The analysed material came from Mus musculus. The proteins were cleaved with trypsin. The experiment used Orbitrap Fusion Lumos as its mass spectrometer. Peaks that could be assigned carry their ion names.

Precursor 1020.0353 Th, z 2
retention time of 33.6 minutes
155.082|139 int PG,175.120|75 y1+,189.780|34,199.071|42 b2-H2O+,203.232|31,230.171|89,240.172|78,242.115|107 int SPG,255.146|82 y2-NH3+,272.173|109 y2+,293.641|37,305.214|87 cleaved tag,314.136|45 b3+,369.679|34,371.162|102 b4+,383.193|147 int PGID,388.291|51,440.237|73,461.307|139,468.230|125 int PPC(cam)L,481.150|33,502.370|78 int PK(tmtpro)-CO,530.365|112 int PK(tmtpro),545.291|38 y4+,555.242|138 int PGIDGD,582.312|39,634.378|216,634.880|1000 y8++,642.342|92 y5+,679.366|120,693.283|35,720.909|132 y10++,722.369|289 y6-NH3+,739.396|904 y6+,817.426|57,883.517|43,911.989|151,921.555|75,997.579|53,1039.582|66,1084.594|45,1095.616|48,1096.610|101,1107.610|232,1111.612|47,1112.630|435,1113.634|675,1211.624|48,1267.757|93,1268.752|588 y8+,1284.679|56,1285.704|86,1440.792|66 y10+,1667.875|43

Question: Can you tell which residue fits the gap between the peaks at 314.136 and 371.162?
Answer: The interval measures 57.026 and matches glycine (G), residue mass 57.021.

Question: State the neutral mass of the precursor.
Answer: Multiplying (m/z − 1.00728) by 2 gives a neutral mass of 2038.056 Da.

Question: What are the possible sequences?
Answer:
- (ac)-SSPGIDGDPK(tmtpro)PPC(cam)LPR (confidence 0.99)

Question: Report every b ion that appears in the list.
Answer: b3 and b4.